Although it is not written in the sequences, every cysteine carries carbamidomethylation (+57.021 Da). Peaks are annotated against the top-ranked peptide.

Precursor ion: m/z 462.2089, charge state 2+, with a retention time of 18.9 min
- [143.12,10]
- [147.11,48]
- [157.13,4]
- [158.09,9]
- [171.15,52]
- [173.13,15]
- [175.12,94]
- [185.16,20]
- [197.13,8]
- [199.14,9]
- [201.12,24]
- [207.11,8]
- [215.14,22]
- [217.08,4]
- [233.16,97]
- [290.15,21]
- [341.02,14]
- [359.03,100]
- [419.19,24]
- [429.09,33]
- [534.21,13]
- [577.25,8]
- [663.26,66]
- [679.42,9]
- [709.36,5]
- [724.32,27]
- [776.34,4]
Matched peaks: 158.09 -> y1-NH3 | 175.12 -> y1 | 233.16 -> a2 | 290.15 -> y2 | 419.19 -> y3 | 534.21 -> y4 | 663.26 -> y5 | 776.34 -> y6
Best match: FLEN[Deamidated]EDR - almost certain, 99%
Elemental formula: C39H58N10O16 | Precursor mass error: +0.0 ppm | Explained intensity: 44% | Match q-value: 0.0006 | From protein: Alpha-1-antitrypsin (SERPINA1, P01009) | Species: Homo sapiens | Observed mass: 922.403 Da

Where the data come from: The origin of the sample is Homo sapiens. The sample: material: dental calculus. Cleavage enzyme: trypsin. The data come from Q Exactive.